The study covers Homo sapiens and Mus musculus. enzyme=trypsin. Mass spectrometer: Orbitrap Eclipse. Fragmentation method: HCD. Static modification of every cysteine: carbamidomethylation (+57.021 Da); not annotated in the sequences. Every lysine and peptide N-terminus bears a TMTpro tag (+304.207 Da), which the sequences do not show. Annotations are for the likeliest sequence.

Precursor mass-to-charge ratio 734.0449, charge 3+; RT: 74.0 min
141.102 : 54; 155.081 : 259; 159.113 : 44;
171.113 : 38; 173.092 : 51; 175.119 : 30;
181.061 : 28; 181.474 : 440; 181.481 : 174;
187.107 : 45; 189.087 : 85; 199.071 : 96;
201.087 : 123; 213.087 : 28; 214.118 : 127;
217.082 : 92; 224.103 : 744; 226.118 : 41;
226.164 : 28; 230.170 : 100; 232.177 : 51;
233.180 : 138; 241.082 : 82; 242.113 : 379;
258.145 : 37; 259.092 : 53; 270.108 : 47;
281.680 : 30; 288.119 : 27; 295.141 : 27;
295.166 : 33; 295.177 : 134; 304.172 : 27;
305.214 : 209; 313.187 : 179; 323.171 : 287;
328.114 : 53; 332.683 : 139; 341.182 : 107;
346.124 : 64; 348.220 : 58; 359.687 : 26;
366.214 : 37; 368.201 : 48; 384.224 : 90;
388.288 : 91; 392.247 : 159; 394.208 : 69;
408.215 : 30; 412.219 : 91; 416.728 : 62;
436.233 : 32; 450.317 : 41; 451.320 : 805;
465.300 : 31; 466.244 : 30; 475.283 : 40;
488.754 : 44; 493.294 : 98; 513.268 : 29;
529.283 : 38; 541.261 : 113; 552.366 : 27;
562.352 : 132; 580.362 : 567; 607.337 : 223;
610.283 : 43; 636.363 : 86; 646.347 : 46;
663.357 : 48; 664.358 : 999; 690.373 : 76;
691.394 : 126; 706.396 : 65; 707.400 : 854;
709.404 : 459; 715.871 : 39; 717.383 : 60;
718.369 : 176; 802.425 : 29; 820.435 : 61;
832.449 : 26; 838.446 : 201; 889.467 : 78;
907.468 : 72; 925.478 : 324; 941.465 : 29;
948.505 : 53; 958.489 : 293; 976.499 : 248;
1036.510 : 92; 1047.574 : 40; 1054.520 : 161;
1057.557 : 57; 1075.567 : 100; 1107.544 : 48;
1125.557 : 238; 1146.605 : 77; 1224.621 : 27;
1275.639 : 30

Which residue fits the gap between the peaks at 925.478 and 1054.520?
The residue mass of glutamate (E) is 129.043, which matches the gap of 129.042.

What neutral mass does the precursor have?
2199.113 Da, found by subtracting 1.00728 from the m/z and multiplying the difference by 3.

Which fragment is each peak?
mz,ion
451.32,y1
226.16,y1(2+)
580.36,y2
709.40,y3
838.45,y4
925.48,y5
1054.52,y6
1125.56,y7
1224.62,y8
392.25,b1
493.29,b2
607.34,b3
664.36,b4
832.45,b6
889.47,b7
976.50,b8
1075.57,b9
1146.61,b10
1275.64,b11
562.35,y2-H2O
281.68,y2-H2O(2+)
691.39,y3-H2O
820.44,y4-H2O
907.47,y5-H2O
1036.51,y6-H2O
1107.54,y7-H2O
475.28,b2-H2O
646.35,b4-H2O
717.38,b5-H2O
718.37,b5-NH3
958.49,b8-H2O
1057.56,b9-H2O
465.30,a2
636.36,a4
948.51,a8
1047.57,a9
155.08,int PG
159.11,int SV-CO
171.11,int VA
173.09,int AE-CO
187.11,int SV
189.09,int ES-CO
199.07,int ES-H2O
201.09,int AE
217.08,int ES
224.10,int PGS-H2O
226.12,int GAP
241.08,int EE-H2O
242.11,int PGS
258.15,int SVA
259.09,int EE
270.11,int AES-H2O
288.12,int AES
328.11,int ESE-H2O
341.18,int PGSV
346.12,int ESE
412.22,int PGSVA
541.26,int PGSVAE
305.21,whole tag

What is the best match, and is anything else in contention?
STNGAPGSVAESEEEK
Confidence: near certain

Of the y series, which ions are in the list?
y1, y2, y3, y4, y5, y6, y7 and y8.

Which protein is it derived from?
Zinc finger protein 385B (Znf385b, Q8BXJ8, Mus musculus), residues 277 to 292 (not unique: other genes encoding it, 1).

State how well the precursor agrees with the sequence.
Theoretical m/z 734.0457; mass error -1.1 ppm.

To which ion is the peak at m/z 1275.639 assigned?
m/z 1275.639 is labelled b11, which refers to the first 11 residues (STNGAPGSVAE), charge 1+.